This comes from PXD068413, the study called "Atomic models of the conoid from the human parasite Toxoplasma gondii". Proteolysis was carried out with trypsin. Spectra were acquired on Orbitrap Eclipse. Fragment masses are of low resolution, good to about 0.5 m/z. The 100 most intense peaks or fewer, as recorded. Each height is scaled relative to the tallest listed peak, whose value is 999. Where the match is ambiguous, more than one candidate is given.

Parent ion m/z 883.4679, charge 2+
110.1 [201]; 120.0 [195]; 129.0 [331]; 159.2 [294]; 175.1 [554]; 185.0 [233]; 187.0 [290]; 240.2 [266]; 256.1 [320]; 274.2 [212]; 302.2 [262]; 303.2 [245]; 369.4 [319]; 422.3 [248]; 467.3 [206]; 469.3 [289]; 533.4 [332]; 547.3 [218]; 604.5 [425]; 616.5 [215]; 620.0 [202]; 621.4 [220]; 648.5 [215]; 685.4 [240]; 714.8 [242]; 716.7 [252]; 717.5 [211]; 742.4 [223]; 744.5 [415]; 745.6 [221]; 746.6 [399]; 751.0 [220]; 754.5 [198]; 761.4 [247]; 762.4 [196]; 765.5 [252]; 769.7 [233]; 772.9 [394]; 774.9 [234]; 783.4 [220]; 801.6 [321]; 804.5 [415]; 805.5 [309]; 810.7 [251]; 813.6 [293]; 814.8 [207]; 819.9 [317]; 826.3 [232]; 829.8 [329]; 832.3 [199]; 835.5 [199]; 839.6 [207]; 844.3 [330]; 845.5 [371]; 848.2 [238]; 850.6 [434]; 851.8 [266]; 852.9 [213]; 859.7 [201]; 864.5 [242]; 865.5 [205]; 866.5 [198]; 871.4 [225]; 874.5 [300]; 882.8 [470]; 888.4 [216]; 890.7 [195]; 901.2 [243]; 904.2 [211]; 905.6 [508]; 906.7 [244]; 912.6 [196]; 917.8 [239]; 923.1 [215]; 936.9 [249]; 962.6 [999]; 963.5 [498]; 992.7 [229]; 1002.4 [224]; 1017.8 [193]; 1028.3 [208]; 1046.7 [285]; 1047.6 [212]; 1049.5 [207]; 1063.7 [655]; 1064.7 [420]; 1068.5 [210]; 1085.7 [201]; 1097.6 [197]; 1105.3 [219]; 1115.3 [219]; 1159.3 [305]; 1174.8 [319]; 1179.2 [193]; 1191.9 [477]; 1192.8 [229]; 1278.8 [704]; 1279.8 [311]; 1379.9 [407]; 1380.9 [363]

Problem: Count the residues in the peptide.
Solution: 18 residues in total.

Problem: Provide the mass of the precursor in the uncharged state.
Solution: A neutral mass of 1764.921 Da follows from (m/z − 1.00728) × 2.

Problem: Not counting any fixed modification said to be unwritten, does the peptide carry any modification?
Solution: No reportable modification.

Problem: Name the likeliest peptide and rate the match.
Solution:
- SVSLTSQTGTSLAGSITR | almost certain

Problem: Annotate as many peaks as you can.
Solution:
* 159.2 = a2
* 175.1 = y1
* 256.1 = b3-H2O
* 274.2 = b3
* 369.4 = b4-H2O
* 533.4 = y5
* 604.5 = y6
* 685.4 = b7-H2O
* 717.5 = y7
* 804.5 = b8 or y8
* 874.5 = precursor-H2O 2+
* 905.6 = y9
* 906.7 = y9 iso1
* 962.6 = y10
* 963.5 = y10 iso1
* 1046.7 = y11-NH3
* 1047.6 = y11-NH3 iso1
* 1049.5 = b11
* 1063.7 = y11
* 1064.7 = y11 iso1
* 1191.9 = y12
* 1192.8 = y12 iso1
* 1278.8 = y13
* 1279.8 = y13 iso1
* 1379.9 = y14
* 1380.9 = y14 iso1

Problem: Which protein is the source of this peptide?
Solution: non-specific serine/threonine protein kinase (TGME49_289050, S8EWT9), residues 1314 to 1331.

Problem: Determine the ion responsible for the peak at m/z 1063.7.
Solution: m/z: 1063.7 | Ion: y11 | Description: the last 11 residues (TGTSLAGSITR), charge 1+

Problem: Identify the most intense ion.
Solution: Peak at m/z 962.6, assigned y10: the last 10 residues (GTSLAGSITR), charge 1+.